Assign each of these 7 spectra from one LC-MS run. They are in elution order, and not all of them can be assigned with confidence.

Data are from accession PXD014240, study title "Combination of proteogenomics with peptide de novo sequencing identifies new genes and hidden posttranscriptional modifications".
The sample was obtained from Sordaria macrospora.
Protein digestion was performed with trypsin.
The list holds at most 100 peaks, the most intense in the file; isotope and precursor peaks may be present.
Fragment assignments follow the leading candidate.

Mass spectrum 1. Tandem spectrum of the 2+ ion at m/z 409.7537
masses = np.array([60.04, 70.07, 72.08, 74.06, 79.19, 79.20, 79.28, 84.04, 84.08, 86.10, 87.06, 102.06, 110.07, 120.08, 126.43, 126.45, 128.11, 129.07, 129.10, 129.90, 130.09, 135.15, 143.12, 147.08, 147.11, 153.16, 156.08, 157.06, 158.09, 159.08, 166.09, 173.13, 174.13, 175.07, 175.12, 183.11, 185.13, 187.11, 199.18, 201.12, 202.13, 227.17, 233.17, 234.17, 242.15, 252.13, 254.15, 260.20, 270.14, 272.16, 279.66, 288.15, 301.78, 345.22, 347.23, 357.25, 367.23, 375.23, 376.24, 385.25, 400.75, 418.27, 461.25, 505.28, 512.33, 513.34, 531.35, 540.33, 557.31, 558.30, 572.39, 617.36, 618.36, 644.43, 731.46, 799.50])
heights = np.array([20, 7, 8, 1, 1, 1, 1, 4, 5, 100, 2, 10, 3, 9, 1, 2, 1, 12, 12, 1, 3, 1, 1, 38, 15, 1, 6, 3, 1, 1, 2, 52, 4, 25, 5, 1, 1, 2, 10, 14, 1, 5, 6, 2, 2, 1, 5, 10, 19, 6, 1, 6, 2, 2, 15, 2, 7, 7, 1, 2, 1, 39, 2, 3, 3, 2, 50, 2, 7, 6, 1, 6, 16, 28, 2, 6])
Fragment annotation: 86.10 is imm. L/I; 531.35 is y5; 418.27 is y4; 147.08 is a2; 644.43 is y6; 175.07 is b2; 60.04 is a1; 270.14 is b3-H2O; 147.11 is y1; 347.23 is y3; 201.12 is y4-NH3++; 129.10 is y1-H2O; 199.18 is internal-LL-CO; 260.20 is y2; 288.15 is b3; 272.16 is internal-LAS; 254.15 is internal-LAS-H2O; 227.17 is internal-LL; 84.08 is imm. K-NH3; 157.06 is b2-H2O; 130.09 is y1-NH3; 385.25 is internal-SLLA; 731.46 is y7; 185.13 is internal-LA; 159.08 is internal-AS; 400.75 is prec-H2O++
Top candidate: SSLLASLK (0.99)

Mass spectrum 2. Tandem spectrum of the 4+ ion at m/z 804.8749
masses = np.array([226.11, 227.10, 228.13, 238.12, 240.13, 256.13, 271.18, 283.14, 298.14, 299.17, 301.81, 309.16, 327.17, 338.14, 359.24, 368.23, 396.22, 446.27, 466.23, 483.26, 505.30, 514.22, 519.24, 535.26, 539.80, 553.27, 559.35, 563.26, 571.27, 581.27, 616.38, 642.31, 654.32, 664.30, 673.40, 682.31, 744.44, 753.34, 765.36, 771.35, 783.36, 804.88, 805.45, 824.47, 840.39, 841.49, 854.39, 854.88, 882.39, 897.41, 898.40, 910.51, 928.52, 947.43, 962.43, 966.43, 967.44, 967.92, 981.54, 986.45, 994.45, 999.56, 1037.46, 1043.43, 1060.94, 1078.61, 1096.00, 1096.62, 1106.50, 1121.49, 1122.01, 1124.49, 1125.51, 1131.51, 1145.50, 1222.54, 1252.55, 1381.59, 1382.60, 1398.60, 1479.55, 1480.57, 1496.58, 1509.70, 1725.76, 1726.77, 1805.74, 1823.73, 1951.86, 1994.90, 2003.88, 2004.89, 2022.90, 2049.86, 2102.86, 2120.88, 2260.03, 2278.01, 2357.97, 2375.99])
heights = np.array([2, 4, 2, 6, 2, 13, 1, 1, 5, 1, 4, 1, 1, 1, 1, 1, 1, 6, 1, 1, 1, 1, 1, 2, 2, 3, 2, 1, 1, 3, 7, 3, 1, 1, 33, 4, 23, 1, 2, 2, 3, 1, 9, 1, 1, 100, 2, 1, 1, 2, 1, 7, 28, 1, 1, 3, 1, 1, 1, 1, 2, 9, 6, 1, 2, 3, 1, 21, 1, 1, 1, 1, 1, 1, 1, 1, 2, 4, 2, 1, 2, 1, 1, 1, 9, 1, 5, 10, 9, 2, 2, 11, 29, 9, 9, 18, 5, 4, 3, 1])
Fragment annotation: 841.49 is y9; 673.40 is y7; 2022.90 is b21-H3PO4; 928.52 is y10; 744.44 is y8; 1096.62 is y12; 2120.88 is b21; 256.13 is internal-PAS; 1823.73 is b18; 1725.76 is b18-H3PO4; 1951.86 is b20-H3PO4; 999.56 is y11; 2049.86 is b20; 2102.86 is b21-H2O; 910.51 is y10-H2O; 616.38 is y6; 1037.46 is b12-H3PO4; 446.27 is y4; 238.12 is internal-PAS-H2O; 298.14 is internal-PEA; 1805.74 is b18-H2O; 682.31 is b7; 227.10 is internal-EP; 1381.59 is b15-H3PO4; 2278.01 is b24-H3PO4; 2357.97 is b24-H2O; 966.43 is b11-H3PO4; 783.36 is b8; 581.27 is b6; 1078.61 is y12-H2O; 553.27 is a6; 559.35 is y5; 897.41 is b10; 1252.55 is b14-H3PO4; 539.80 is y12-H2O++; 1382.60 is b15-H3PO4 M+1; 1060.94 is b21++; 765.36 is b8-H2O; 228.13 is internal-GGI; 240.13 is internal-APA; 1124.49 is b13-H3PO4; 2375.99 is b24; 359.24 is y3; 664.30 is b7-H2O; 563.26 is b6-H2O; 804.88 is prec++++; 327.17 is internal-APAS; 466.23 is internal-PEAPA; 283.14 is internal-PAGG; 840.39 is b9; 1096.00 is b23-H3PO4++; 1509.70 is b16-H3PO4; 396.22 is internal-PAGGI; 981.54 is y11-H2O; 299.17 is internal-AGGI; 271.18 is y2-NH3; 967.44 is b11-H3PO4 M+1; 483.26 is internal-PAGGIS; 824.47 is y9-NH3; 519.24 is b12-H3PO4++; 1726.77 is b18-H3PO4 M+1; 654.32 is a7
Top candidate: GGVETHTTGGS[Phospho]ASQEKSEPEAPASPAGGISALR (0.75); or GGVETHTTGGSAS[Phospho]QEKSEPEAPASPAGGISALR (0.20)
Positional isomers that this scan does not fully resolve.

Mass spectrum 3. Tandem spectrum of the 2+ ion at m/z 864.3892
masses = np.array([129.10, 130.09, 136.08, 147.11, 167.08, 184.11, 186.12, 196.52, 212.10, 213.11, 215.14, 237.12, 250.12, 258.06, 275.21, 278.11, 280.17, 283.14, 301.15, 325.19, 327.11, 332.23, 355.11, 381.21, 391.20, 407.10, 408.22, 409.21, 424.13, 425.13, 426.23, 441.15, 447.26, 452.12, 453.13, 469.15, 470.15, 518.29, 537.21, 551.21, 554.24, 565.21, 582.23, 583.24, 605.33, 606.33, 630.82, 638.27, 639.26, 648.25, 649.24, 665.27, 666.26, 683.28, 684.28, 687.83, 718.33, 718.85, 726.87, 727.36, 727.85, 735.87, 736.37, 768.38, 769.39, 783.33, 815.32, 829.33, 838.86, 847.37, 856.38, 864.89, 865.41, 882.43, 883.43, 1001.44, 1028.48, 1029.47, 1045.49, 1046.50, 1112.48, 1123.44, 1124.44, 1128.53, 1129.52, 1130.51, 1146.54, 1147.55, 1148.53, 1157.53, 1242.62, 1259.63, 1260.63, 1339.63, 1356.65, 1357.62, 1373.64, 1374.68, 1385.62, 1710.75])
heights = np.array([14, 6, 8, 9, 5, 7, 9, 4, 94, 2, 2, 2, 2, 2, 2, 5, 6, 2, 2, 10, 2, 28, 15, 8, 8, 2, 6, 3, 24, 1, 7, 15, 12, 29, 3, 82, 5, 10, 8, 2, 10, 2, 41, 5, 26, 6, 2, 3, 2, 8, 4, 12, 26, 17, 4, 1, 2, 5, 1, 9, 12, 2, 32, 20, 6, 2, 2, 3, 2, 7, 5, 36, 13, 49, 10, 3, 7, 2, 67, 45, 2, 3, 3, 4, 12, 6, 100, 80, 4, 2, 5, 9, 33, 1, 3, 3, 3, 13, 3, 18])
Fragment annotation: 1146.54 is y10; 212.10 is internal-NP; 469.15 is b4; 1147.55 is y10 M+1; 1045.49 is y9; 882.43 is y8; 1046.50 is y9 M+1; 582.23 is b5; 452.12 is b4-NH3; 332.23 is y3; 666.26 is b6-NH3; 605.33 is y6; 768.38 is y7; 683.28 is b6; 355.11 is b3-NH3; 441.15 is a4; 129.10 is y1-H2O; 665.27 is b6-H2O; 447.26 is y4; 1129.52 is y10-NH3; 883.43 is y8 M+1; 554.24 is a5; 518.29 is y5; 147.11 is y1; 1259.63 is y11; 186.12 is internal-GK; 136.08 is imm. Y; 184.11 is internal-NP-CO; 1028.48 is y9-NH3; 130.09 is y1-NH3; 606.33 is y6 M+1; 769.39 is y7 M+1; 470.15 is b4 M+1; 583.24 is b5 M+1; 278.11 is internal-YN; 1128.53 is y10-H2O; 684.28 is b6 M+1; 453.13 is b4-NH3 M+1; 1356.65 is y12; 213.11 is internal-NP M+1; 301.15 is internal-DGK; 275.21 is y2; 215.14 is internal-LT; 250.12 is internal-YN-CO; 258.06 is b2-NH3; 565.21 is b5-NH3
Top candidate: C[Carbamidomethyl]NPN[Ammonia-loss]LTYNYSADGKK (0.45); or C[Carbamidomethyl]N[Ammonia-loss]PNLTYNYSADGKK (0.25)
Positional isomers that this scan does not fully resolve.

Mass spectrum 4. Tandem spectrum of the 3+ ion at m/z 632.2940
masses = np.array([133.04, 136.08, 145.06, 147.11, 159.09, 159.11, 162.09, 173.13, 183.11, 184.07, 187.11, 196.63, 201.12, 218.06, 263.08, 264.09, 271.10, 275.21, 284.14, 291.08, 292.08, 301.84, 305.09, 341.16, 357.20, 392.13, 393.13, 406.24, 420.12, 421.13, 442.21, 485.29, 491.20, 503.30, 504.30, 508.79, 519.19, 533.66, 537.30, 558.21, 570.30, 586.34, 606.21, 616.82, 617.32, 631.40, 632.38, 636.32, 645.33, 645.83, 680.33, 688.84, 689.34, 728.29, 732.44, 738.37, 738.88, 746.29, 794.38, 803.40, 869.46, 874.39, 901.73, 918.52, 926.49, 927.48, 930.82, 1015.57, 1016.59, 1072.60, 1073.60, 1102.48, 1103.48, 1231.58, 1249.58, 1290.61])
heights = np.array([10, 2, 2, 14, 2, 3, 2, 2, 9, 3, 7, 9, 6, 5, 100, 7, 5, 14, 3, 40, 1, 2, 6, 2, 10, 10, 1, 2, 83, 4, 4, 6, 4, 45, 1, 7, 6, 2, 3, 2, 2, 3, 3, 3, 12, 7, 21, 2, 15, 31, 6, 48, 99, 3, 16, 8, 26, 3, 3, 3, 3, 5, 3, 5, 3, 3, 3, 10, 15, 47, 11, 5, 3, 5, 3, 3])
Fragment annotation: 263.08 is a2; 420.12 is b3; 688.84 is y12++; 1072.60 is y9; 503.30 is y4; 291.08 is b2; 732.44 is y6; 645.33 is y11++; 275.21 is y2; 147.11 is y1; 1073.60 is y9 M+1; 357.20 is internal-KPM; 133.04 is imm. C(cam); 1015.57 is y8; 392.13 is a3; 738.37 is y13++; 264.09 is a2 M+1; 187.11 is internal-VS; 680.33 is y12-NH3++; 305.09 is internal-SGC[Carbamidomethyl]; 485.29 is y4-H2O; 519.19 is b4; 218.06 is internal-GC[Carbamidomethyl]; 918.52 is y7; 421.13 is b3 M+1; 491.20 is a4; 442.21 is internal-GPWT; 616.82 is y10++; 794.38 is y14-NH3++; 159.11 is internal-VS-CO; 284.14 is internal-PW; 636.32 is y11-H2O++; 159.09 is imm. W; 145.06 is internal-SG; 406.24 is y3; 341.16 is internal-GPW; 292.08 is b2 M+1; 393.13 is a3 M+1; 504.30 is y4 M+1
Top candidate: C[Pyro-carbamidomethyl]FEVSGC[Carbamidomethyl]GPWTKPMKK (0.75)

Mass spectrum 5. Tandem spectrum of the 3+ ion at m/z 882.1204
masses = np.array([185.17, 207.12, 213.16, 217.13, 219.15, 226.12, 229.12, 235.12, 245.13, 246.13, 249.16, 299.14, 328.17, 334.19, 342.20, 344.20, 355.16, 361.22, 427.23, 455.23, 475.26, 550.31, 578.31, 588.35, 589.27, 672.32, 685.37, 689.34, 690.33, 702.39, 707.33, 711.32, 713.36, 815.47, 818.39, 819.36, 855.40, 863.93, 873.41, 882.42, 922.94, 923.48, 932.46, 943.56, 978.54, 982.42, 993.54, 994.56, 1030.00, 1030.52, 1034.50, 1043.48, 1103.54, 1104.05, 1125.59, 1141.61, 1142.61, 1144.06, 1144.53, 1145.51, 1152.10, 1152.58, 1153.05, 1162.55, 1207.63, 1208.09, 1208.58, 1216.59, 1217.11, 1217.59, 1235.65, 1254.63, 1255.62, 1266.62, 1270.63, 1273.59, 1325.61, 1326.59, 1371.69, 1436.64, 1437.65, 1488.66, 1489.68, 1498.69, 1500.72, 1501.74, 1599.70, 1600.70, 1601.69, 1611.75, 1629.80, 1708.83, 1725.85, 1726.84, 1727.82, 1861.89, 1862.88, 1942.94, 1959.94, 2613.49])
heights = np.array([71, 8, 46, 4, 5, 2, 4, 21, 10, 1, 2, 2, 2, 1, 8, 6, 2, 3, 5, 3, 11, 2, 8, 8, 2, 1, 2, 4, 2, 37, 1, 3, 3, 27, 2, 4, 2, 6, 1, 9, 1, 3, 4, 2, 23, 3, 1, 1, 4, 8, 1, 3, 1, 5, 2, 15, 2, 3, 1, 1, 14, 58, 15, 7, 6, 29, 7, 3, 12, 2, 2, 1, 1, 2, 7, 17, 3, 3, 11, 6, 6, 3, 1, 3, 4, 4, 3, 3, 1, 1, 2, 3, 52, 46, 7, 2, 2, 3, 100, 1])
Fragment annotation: 1959.94 is y16; 185.17 is a2; 1725.85 is y14; 213.16 is b2; 1726.84 is y14 M+1; 702.39 is y6; 1208.09 is y20-NH3++; 815.47 is y7; 978.54 is y8; 235.12 is internal-PH; 1141.61 is y9; 1152.10 is y19++; 475.26 is y4; 1371.69 is y11; 245.13 is internal-PF; 578.31 is internal-PFVPH; 207.12 is internal-PH-CO; 342.20 is b3; 588.35 is y5; 1270.63 is y10; 344.20 is y3-NH3; 217.13 is internal-PF-CO; 1500.72 is y12; 1030.00 is y17++; 229.12 is internal-VE; 1708.83 is y14-NH3; 1216.59 is y20++; 1942.94 is b16; 361.22 is y3; 1862.88 is y15; 355.16 is internal-PQE; 226.12 is internal-PQ; 685.37 is y6-NH3; 1142.61 is y9 M+1; 334.19 is internal-VPH; 922.94 is y15-H2O++; 246.13 is internal-PF M+1; 1103.54 is y18++; 1611.75 is y13-NH3
Top candidate: LVEPFVPHPQETEYYININSVR (0.99)

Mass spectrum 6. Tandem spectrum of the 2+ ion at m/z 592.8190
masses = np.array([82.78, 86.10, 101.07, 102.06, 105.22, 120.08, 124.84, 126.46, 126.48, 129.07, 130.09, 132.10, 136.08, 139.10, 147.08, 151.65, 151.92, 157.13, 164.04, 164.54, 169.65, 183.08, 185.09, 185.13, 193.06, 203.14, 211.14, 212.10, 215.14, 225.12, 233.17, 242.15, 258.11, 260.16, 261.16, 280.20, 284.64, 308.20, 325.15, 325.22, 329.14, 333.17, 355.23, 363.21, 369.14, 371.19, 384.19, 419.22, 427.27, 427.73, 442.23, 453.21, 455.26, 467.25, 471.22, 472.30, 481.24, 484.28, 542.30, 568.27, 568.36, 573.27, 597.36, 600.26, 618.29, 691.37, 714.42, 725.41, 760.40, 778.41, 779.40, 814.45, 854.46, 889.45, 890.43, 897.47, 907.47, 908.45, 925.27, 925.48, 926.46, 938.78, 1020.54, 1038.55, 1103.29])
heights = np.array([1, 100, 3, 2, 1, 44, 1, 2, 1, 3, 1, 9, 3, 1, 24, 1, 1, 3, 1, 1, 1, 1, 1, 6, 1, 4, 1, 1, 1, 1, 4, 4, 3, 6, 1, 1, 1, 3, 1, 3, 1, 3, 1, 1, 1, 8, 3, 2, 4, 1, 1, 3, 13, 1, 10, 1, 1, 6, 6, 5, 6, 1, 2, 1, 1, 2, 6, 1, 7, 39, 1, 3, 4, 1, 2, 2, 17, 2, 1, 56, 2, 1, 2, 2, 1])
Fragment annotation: 86.10 is imm. L/I; 925.48 is b9; 120.08 is imm. F; 778.41 is b8; 147.08 is y2; 907.47 is b9-H2O; 455.26 is internal-PPLF; 471.22 is b5; 760.40 is b8-H2O; 185.13 is internal-IA; 260.16 is y3; 714.42 is y7; 568.27 is b6; 242.15 is y3-H2O; 233.17 is internal-LF-CO; 308.20 is internal-PPL; 384.19 is internal-PGTQ; 157.13 is internal-IA-CO; 453.21 is b5-H2O; 101.07 is imm. Q; 129.07 is y2-H2O; 1038.55 is b10; 1020.54 is b10-H2O; 908.45 is b9-NH3; 211.14 is internal-PL; 261.16 is internal-LF; 481.24 is internal-PGTQP; 325.15 is b4-H2O; 185.09 is b2
Top candidate: SPGTQPPLFIAG (0.75)

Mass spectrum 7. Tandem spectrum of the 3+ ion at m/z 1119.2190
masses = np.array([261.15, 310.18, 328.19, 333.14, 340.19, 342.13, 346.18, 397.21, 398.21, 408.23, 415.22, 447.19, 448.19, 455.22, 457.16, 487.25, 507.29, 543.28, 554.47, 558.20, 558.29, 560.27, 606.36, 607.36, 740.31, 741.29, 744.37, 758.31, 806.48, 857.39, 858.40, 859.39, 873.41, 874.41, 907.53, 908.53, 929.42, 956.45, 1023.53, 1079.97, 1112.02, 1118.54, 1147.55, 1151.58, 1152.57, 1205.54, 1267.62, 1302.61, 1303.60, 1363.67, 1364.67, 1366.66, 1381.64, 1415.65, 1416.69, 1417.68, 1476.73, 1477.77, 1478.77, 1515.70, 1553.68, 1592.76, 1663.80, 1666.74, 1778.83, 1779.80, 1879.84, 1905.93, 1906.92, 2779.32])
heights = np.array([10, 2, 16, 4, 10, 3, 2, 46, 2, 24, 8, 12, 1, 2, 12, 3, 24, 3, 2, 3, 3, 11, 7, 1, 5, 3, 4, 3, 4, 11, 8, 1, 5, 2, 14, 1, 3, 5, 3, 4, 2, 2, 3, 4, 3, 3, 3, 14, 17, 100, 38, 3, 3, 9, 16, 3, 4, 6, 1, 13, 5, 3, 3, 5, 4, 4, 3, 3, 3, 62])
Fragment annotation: 1363.67 is y12; 397.21 is b4-H2O; 1364.67 is y12 M+1; 507.29 is y4; 408.23 is y3; 328.19 is b3; 907.53 is y8; 457.16 is internal-PDED; 560.27 is b5-H2O; 261.15 is y2; 340.19 is internal-PIE; 415.22 is b4; 606.36 is y5; 806.48 is y7; 744.37 is internal-PIEFAW; 1151.58 is y10; 1476.73 is y13; 342.13 is internal-PDE; 1905.93 is y17; 1879.84 is b16; 558.20 is internal-PDEDT; 487.25 is internal-PIEF; 558.29 is internal-PIEFA; 310.18 is b3-H2O; 398.21 is b4-H2O M+1; 607.36 is y5 M+1; 908.53 is y8 M+1
Top candidate: DVISYPIEFAWEKDADIPDEDTSLVVFNK (0.90)